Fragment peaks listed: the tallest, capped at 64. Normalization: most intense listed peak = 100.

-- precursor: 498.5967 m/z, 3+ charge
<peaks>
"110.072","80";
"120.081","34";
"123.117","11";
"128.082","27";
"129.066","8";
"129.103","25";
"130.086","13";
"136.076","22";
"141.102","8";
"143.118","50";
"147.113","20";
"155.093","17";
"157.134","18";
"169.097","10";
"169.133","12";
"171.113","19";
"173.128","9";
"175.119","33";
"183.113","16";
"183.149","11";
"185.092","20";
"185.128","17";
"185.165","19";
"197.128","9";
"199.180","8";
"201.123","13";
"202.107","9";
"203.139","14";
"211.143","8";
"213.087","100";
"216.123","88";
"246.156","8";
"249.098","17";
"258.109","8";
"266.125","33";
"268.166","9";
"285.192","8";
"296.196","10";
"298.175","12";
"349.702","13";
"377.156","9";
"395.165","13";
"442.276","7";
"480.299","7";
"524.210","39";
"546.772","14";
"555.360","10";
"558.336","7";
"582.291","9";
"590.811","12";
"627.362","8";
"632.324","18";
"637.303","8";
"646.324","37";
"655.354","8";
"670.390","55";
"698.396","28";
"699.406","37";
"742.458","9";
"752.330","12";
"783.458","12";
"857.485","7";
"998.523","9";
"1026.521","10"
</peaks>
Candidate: HQEELDALRAQLA - 0.99
Monoisotopic mass: 1492.7634 Da
Explained intensity: 24%
Bond coverage: 9 of 12
Protein: Ribosome-binding protein 1 (tcc-1, Q9GRZ9)
Location: 664-676
Taxon: Caenorhabditis elegans
Residues whose order the peaks leave open: H1-Q2, A7-L8, L12-A13
Peak annotations:
110.072	immonium H
185.128	y_2-H2O
203.139	y_2
249.098	b_2-NH3
266.125	b_2
377.156	b_3-H2O
395.165	b_3
524.210	b_4
546.772	b_9 2+
558.336	y_5
582.291	b_10 2+
646.324	b_11 2+
742.458	y_7
857.485	y_8

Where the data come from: The study covers Caenorhabditis elegans and Homo sapiens. The proteins had been digested by trypsin. Spectra were acquired by HCD fragmentation; the instrument was Q Exactive HF.